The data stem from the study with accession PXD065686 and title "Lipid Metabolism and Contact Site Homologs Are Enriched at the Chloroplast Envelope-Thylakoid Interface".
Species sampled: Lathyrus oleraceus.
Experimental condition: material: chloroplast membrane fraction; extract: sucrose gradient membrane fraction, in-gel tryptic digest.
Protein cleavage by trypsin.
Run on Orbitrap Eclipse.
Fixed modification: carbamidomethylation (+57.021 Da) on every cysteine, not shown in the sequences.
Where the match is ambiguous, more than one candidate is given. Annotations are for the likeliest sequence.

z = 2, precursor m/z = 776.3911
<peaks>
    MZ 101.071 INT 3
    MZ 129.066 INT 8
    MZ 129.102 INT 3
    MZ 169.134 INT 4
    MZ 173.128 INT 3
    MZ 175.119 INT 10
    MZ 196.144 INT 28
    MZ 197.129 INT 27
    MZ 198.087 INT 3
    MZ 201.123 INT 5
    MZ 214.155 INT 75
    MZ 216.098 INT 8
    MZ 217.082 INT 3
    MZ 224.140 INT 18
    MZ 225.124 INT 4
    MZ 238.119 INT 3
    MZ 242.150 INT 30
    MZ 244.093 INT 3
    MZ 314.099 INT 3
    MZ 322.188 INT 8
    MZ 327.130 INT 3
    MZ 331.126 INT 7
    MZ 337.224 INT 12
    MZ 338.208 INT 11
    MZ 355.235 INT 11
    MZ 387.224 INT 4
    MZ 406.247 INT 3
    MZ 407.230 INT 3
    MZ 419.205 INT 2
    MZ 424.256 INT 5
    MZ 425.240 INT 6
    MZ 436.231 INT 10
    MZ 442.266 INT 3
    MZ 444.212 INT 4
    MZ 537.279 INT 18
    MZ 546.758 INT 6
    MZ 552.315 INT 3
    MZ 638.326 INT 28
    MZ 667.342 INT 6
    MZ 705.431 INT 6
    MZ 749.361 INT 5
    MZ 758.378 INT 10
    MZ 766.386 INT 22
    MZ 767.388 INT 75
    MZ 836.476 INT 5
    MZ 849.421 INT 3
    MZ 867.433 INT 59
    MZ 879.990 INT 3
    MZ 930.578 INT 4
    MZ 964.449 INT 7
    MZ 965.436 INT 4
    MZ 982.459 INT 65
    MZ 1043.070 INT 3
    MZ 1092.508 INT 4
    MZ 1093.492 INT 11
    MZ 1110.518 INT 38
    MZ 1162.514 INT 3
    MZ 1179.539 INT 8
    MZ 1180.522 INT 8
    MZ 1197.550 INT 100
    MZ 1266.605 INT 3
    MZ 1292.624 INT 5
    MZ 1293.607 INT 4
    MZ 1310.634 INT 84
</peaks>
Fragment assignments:
mz,ion
175.119,y1
322.188,y2
436.231,y3
537.279,y4
638.326,y5
766.386,y6
867.433,y7
982.459,y8
1110.518,y9
1197.550,y10
1310.634,y11
242.150,b2
355.235,b3
442.266,b4
419.205,y3-NH3
749.361,y6-NH3
849.421,y7-H2O
964.449,y8-H2O
965.436,y8-NH3
1092.508,y9-H2O
1093.492,y9-NH3
546.758,y9-H2O++
1179.539,y10-H2O
1180.522,y10-NH3
1292.624,y11-H2O
1293.607,y11-NH3
224.140,b2-H2O
225.124,b2-NH3
337.224,b3-H2O
338.208,b3-NH3
424.256,b4-H2O
425.240,b4-NH3
552.315,b5-H2O
667.342,b6-H2O
101.071,a1
214.155,a2
767.388,precursor-H2O++
173.128,LS-CO internal
198.087,SQ-H2O internal
201.123,LS internal
216.098,SQ internal
217.082,DT internal
244.093,QD internal
331.126,SQD internal
444.212,LSQD internal
Candidate: QILSQDTQTTNFR
Match probability: 0.99
Modifications: none | Molecular formula: C65H106N20O24 | Calculated monoisotopic mass: 1550.7689 Da | Mass error: -0.8 ppm | Share of listed intensity explained: 87% | Neutral mass: 1550.768 Da